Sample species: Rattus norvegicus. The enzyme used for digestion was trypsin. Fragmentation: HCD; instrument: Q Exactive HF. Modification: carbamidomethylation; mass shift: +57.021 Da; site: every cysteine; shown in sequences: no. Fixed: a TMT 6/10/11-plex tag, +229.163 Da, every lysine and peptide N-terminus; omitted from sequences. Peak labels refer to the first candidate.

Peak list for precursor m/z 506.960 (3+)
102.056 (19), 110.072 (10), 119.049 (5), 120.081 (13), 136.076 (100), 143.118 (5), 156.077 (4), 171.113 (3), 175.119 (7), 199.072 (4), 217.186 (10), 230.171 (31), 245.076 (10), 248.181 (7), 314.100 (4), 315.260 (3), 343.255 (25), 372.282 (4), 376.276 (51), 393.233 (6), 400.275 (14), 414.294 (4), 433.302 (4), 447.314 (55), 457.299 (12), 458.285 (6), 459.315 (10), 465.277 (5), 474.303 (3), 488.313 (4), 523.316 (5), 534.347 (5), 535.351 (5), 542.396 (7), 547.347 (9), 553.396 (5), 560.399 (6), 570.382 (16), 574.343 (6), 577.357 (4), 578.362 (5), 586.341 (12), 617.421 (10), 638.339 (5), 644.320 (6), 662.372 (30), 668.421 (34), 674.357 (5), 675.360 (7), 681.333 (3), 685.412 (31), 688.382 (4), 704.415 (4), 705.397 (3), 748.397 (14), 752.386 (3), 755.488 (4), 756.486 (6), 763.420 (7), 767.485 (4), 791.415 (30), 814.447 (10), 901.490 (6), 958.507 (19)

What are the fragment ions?
y1 = 376.276 | y2 = 523.316 | y3 = 638.339 | y4 = 752.386 | b1 = 343.255 | b3 = 553.396 | b4 = 668.421 | b5 = 767.485 | y2-CH4SO = 459.315 | y3-CH4SO = 574.343 | y4-CH4SO = 688.382 | a1 = 315.260 | tag ion = 230.171

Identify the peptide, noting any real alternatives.
IPLDVNDM(ox)K
Match confidence: 99%
Probably mixed in: GLGLDESGLAK, 3+, precursor 506.64. Ions: b2 = 400.275 | y2 = 447.314 | b3 = 457.299 | y3 = 560.399 | b4 = 570.382 | y4 = 617.421 | b5 = 685.412 | b6 = 814.447 | b7 = 901.490 | b8 = 958.507